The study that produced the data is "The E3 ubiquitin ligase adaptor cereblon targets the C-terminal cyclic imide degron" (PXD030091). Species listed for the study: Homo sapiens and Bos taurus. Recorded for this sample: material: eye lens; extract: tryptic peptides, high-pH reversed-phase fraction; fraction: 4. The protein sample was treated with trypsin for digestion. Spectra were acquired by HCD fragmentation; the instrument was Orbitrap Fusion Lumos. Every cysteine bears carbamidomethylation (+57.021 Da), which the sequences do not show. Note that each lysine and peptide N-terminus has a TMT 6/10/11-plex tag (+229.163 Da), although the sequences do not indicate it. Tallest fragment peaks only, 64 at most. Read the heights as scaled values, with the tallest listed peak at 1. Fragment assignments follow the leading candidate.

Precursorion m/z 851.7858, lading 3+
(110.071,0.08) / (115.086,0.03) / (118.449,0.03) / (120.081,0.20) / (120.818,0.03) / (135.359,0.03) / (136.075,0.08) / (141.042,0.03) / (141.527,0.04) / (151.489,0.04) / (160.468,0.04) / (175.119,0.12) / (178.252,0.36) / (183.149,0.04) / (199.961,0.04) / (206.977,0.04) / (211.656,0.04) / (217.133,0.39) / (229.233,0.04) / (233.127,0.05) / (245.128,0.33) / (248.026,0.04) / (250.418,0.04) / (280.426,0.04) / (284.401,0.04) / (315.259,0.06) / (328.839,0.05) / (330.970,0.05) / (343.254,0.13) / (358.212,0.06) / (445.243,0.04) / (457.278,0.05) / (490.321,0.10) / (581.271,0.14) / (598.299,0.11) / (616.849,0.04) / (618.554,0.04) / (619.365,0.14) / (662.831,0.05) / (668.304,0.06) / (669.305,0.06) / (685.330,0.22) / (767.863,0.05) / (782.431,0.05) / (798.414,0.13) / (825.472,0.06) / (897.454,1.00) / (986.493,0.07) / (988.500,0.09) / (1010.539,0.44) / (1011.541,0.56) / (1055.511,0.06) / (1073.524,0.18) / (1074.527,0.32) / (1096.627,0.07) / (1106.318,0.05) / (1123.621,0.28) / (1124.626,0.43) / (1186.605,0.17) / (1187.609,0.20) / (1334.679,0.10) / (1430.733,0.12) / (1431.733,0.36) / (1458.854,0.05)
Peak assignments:
175.119 → y1 +R
598.299 → y4 +PYY
685.330 → y5 +S
798.414 → y6 +I
986.493 → y8 +ST
1073.524 → y9 +S
1186.605 → y10 +L
1430.733 → y12 +PF
343.254 → b1 +L
490.321 → b2 +F
619.365 → b3 +E
782.431 → b4 +Y
897.454 → b5 +D
1010.539 → b6 +L
1123.621 → b7 +L
581.271 → y4-NH3
668.304 → y5-NH3
1055.511 → y9-H2O
315.259 → a1
217.133 → int PF-CO
245.128 → int PF
358.212 → int LPF
445.243 → int PFLS
120.081 → immonium F
136.075 → immonium Y
1187.609 → y10 iso1
Call: LFEYDLLPFLSSTISPYYR, 0.99
Monoisotopic mass: 2552.3406 Da
Precursor mass error: -2.0 ppm
Explained intensity: 58%
Specificity: one end was not made by the enzyme